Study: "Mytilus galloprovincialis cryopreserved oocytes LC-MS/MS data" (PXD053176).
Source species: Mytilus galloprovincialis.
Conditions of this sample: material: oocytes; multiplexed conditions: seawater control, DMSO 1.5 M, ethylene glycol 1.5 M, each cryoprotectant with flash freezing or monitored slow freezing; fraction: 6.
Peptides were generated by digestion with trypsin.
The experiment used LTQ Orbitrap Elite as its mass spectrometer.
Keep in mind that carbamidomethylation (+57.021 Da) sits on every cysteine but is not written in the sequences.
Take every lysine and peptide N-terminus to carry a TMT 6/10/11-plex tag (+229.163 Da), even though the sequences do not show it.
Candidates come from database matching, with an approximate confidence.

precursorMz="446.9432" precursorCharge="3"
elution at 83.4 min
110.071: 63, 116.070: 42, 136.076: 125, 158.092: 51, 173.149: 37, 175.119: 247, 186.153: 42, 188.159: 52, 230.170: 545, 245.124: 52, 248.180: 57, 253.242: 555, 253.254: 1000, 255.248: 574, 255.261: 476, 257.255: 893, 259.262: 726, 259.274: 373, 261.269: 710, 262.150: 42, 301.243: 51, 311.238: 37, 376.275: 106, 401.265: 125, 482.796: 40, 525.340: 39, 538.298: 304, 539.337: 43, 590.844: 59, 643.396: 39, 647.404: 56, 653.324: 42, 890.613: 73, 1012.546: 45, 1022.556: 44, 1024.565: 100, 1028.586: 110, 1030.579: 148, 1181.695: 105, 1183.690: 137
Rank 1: VKDYLSR
Est. probability: 0.90
Modified residues: only the fixed ones; Calculated monoisotopic mass: 1337.8073 Da; Precursor mass error: +0.4 ppm; Intensity explained: 20%; Backbone bonds with an ion: 5 of 6; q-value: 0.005; From protein: UTP--glucose-1-phosphate uridylyltransferase (MGAL_10B071031, A0A8B6ET33); Protein positions: 449-455; Protein's organism: Mytilus galloprovincialis; Order taken from the database: V1-K2
What each peak is:
175.119: y(1)
262.150: y(2)
538.298: y(4)
653.324: y(5)
401.265: b(3)++
482.796: b(4)++
539.337: b(5)++
158.092: y(1)-NH3
245.124: y(2)-NH3
301.243: a(1)
136.076: imm Y
230.170: cleaved tag